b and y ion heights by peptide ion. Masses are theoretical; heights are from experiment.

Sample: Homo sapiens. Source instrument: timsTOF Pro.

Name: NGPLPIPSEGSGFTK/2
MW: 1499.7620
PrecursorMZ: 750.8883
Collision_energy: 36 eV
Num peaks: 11
248.1605 608 y2+
269.1244 680 b3+
382.2085 688 b4+
479.2613 579 b5+
592.3453 869 b6+
776.4301 500 b8+
812.3785 637 y8+
909.4312 999 y9+
1022.5153 470 y10+
1119.5681 695 y11+
1232.6521 181 y12+

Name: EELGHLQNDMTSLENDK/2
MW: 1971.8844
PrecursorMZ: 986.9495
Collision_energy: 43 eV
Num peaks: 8
505.2253 814 y4+
566.2569 768 b5+
618.3093 777 y5+
679.3409 814 b6+
937.4295 999 y8+
1268.5576 786 b11+
1294.5580 601 y11+
1355.5896 500 b12+

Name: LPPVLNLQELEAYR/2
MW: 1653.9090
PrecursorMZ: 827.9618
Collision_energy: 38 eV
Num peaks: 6
407.2653 999 b4+
520.3494 649 b5+
538.2620 493 y4+
1021.5313 675 y8+
1135.5742 856 y9+
1444.7794 610 y12+